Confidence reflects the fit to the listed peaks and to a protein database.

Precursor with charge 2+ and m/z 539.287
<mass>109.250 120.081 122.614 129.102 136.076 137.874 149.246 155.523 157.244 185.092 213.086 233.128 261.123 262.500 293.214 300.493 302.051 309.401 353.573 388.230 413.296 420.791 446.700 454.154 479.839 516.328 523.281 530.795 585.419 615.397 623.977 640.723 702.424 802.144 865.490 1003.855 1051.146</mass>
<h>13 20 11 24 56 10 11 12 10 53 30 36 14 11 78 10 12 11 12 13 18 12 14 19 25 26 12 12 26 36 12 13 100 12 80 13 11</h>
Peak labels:
388.23: y_3 +RNV
516.33: y_4 +K
615.40: y_5 +V
702.42: y_6 +S
865.49: y_7 +Y
213.09: b_2 +DP
185.09: a_2
233.13: int. PY-CO
261.12: int. PY
136.08: immonium Y
Interpretation: DPYSVKRNV
Reliability: 0.99
Mods: none | Molecular formula: C47H76N14O15 | Calculated monoisotopic mass: 1076.5615 Da | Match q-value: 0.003 | From protein: Terminal uridylyltransferase 7 (TUT7, Q5VYS8) | Organism: Homo sapiens | Order taken from the database: D1-P2, R7-V9

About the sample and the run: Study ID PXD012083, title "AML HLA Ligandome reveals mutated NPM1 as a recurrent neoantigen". Species: Homo sapiens. Sample details: material: peripheral blood mononuclear cells; clinical group: acute myeloid leukemia; extract: HLA-bound peptides (immunoprecipitation). The peptides under study were measured in the absence of a protease digestion step. Precursor fragmentation: HCD.